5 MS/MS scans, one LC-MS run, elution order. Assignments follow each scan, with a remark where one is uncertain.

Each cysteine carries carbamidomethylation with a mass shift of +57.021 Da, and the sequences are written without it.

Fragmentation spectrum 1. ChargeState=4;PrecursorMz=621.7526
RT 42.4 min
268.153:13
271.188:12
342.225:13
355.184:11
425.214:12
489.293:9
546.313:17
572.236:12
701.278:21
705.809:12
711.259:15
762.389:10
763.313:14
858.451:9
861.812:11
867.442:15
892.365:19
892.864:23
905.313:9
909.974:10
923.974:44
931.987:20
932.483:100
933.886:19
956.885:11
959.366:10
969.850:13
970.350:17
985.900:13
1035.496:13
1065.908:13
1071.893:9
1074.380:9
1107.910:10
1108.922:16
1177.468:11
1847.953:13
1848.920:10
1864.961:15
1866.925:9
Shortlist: unidentified

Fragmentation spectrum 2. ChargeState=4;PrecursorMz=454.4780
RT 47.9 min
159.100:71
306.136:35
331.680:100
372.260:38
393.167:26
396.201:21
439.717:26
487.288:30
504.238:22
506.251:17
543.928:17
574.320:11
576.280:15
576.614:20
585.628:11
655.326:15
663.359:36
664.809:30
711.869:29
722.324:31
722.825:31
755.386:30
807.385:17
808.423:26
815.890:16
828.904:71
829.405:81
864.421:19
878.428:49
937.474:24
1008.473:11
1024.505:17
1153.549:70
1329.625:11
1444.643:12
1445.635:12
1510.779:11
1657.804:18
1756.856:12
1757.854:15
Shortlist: no reliable match

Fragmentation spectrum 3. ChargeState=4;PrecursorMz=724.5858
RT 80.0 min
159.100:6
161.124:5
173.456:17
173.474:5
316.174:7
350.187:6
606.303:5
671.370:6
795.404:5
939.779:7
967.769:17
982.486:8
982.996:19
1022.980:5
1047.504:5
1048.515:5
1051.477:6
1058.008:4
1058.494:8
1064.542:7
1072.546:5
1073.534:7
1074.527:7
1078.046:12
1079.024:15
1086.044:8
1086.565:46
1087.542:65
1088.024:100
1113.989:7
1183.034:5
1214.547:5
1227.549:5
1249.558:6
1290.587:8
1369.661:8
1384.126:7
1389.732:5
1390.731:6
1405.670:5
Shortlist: unassigned

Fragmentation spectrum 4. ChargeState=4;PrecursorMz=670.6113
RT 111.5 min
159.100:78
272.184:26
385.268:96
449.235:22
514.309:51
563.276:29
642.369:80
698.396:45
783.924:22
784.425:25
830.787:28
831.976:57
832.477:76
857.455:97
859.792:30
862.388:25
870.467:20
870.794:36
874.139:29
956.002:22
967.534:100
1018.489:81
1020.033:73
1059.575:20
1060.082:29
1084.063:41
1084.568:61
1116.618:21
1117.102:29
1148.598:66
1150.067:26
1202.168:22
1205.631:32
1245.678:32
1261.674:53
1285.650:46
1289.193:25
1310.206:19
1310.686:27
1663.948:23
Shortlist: no confident match

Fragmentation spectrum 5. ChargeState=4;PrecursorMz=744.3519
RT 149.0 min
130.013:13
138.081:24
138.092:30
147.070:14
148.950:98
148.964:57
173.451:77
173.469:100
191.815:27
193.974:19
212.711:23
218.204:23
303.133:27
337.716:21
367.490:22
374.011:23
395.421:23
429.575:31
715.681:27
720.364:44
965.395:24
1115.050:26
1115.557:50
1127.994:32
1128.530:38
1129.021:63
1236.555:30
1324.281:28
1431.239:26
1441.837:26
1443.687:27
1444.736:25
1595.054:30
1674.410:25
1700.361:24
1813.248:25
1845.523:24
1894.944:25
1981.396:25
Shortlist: none found

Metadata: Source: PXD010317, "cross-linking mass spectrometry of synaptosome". The sample derives from Mus musculus. Sample details: run type: fraction series; strain: C57BL/6; material: hippocampus; extract: synaptosome fraction; treatment: DSSO cross-linking; fraction: SCX fraction 17. Digestion was done with trypsin. Fragmentation was carried out by ETD, with LTQ Orbitrap Elite as the instrument.